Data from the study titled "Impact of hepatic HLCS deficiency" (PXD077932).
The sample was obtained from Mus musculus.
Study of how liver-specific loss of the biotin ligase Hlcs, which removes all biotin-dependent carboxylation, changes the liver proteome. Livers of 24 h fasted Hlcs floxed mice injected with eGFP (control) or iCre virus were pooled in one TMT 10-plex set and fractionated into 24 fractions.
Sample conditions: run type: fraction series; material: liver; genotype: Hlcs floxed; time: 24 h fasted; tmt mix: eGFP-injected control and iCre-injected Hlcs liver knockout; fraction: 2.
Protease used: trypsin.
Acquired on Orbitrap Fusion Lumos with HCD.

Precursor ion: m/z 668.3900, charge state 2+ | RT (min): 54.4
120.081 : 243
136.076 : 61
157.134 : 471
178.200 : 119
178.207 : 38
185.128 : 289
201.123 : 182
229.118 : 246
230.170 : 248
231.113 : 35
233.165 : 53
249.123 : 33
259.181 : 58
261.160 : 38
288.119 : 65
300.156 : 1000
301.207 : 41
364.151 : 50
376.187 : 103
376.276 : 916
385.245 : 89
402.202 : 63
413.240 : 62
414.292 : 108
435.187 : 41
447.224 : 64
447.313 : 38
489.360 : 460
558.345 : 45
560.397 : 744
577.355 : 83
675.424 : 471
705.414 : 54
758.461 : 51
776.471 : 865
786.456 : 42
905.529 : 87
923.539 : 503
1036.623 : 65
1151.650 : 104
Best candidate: AIDLFTDAIK(tmt), probability 99%
Intensity explained: 90%
Bonds covered: 8 of 9
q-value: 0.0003
Fragment matches: 120.081 imm. F | 157.134 a2 | 185.128 b2 | 201.123 internal ID-CO | 229.118 internal ID | 230.170 intact tag | 231.113 internal FT-H2O | 233.165 internal LF-CO | 249.123 internal FT | 261.160 internal LF | 288.119 internal TDA | 300.156 b3 | 364.151 internal FTD | 376.187 internal DLF | 376.276 y1 | 385.245 a4 | 413.240 b4 | 435.187 internal FTDA | 489.360 y2 | 560.397 y3 | 675.424 y4 | 758.461 y5-H2O | 776.471 y5 | 905.529 y6-H2O | 923.539 y6 | 1036.623 y7 | 1151.650 y8